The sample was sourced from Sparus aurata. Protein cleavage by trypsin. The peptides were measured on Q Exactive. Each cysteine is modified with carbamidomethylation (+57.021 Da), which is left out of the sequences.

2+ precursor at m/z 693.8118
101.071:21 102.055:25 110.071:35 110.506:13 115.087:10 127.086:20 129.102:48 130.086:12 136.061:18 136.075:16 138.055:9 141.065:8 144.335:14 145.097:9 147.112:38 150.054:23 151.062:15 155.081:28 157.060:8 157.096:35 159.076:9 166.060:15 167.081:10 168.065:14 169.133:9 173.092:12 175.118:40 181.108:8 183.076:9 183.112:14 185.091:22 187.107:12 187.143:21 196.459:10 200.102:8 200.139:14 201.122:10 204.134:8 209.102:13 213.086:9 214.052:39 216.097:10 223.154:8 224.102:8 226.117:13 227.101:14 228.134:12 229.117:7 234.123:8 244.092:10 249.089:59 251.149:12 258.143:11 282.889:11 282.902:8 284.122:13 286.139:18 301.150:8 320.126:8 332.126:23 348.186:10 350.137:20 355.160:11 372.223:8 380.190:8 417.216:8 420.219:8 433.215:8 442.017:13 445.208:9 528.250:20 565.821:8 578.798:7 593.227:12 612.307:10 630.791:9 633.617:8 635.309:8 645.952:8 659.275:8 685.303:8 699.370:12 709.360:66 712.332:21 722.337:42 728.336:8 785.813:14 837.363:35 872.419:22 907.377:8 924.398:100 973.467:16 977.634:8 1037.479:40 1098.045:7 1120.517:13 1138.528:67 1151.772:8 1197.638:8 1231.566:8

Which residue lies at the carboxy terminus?
That is arginine (R).

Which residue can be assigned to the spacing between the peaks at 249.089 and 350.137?
Delta = 101.048; match: threonine (T) (residue mass 101.048).

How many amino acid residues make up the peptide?
The peptide is 13 residues long.

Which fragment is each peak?
| m/z | ion |
|---|---|
| 175.118 | y1 +R |
| 420.219 | y4 +TGS |
| 635.309 | y6 +TN |
| 722.337 | y7 +S |
| 837.363 | y8 +D |
| 924.398 | y9 +S |
| 1037.479 | y10 +L |
| 1138.528 | y11 +T |
| 249.089 | b2 +TM[Oxidation] |
| 350.137 | b3 +T |
| 907.377 | y9-NH3 |
| 1120.517 | y11-H2O |
| 185.091 | b2-CH4SO |
| 286.139 | b3-CH4SO |
| 332.126 | b3-H2O |
| 445.208 | b4-H2O |
| 685.303 | p-NH3^2 |

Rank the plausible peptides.
1. TM[Oxidation]TLSDSTNTGSR - high